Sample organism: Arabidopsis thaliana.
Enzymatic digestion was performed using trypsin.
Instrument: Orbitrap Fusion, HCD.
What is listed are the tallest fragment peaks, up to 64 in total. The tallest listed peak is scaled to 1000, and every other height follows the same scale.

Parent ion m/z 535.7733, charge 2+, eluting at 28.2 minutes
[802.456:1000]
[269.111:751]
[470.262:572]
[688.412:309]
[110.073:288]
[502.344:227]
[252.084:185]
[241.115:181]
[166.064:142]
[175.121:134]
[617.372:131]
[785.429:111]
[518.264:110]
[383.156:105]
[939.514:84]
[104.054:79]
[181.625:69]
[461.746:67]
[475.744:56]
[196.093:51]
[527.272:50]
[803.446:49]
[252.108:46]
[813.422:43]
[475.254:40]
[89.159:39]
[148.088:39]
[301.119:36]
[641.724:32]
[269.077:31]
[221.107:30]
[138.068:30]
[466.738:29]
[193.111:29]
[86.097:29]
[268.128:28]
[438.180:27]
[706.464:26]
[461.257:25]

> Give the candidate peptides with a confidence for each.
1. MHNADITLR (almost certain, 99%)

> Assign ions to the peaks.
802.456 y7+ | 269.111 b2+ | 470.262 y8++ | 688.412 y6+ | 110.073 H immonium | 502.344 y4+ | 241.115 a2+ | 175.121 y1+ | 617.372 y5+ | 785.429 y7-NH3+ | 383.156 b3+ | 939.514 y8+ | 104.054 M immonium | 461.746 y8-NH3++ | 527.272 prec-NH3++ | 301.119 int. NAD | 86.097 L/I immonium | 438.180 int. HNAD | 461.257 y8-H2O++

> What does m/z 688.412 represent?
The ion y6+ accounts for m/z 688.412: the last 6 residues (ADITLR), charge 1+.

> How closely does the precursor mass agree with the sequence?
Calc. m/z 535.7742, error -1.7 ppm.